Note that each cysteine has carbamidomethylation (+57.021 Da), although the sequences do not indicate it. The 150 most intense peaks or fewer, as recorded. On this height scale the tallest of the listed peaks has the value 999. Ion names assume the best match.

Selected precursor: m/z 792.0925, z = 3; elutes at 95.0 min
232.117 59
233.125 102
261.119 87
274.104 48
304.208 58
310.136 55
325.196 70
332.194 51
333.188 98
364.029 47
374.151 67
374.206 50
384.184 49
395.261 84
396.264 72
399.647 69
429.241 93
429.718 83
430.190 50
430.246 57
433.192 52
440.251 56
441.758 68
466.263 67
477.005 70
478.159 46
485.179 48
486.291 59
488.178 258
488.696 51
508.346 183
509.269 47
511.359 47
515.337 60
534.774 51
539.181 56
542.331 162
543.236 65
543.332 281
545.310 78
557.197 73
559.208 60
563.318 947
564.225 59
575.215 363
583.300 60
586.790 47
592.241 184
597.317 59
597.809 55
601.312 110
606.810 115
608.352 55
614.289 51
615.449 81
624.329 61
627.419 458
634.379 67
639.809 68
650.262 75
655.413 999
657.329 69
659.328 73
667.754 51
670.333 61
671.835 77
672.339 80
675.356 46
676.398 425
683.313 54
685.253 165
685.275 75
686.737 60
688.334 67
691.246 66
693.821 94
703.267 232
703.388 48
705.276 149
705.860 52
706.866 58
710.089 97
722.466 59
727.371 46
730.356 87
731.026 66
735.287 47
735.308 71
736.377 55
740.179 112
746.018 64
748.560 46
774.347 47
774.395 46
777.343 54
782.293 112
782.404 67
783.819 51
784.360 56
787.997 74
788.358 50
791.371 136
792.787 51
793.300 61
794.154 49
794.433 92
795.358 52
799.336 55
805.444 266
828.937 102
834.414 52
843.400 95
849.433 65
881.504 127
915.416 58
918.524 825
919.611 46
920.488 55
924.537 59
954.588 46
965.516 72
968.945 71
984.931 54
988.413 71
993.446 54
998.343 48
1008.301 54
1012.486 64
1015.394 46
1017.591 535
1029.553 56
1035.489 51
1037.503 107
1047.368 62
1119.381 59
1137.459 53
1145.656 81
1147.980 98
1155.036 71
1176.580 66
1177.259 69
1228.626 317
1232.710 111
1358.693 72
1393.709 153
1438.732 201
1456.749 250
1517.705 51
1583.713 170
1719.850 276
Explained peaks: {"466.26": "y4", "563.32": "y5 +P", "676.40": "y6 +L", "805.44": "y7 +E", "918.52": "y8 +L", "1017.59": "y9 +V", "1145.66": "y10 +Q", "1719.85": "y15", "429.24": "b4", "542.33": "b5 +L", "655.41": "b6 +I", "881.50": "b8 +PE", "1456.75": "b13", "1438.73": "b13-H2O", "627.42": "a6", "374.21": "internal-LPY", "395.26": "internal-PLAL", "478.16": "internal-EM(ox)NS", "488.18": "internal-PEM(ox)N", "508.35": "internal-PLALI", "703.27": "internal-PEM(ox)NSQ", "430.25": "b4 isotope"}
Candidate sequences:
1) FPLALIPEM(ox)NSQVLELPYVGK, 99%
PTMs: oxidation on M9
Calculated monoisotopic mass: 2373.2654 Da
Precursor mass error: -4.1 ppm
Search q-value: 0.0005
Observed mass: 2373.256 Da
Order not fixed by the main ion series: F1-A4, P7-E8, M9-S11, Y18-K21

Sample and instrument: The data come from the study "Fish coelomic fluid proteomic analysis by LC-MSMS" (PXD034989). The protein sample was treated with trypsin for digestion. Measurements were performed with timsTOF Pro as the instrument.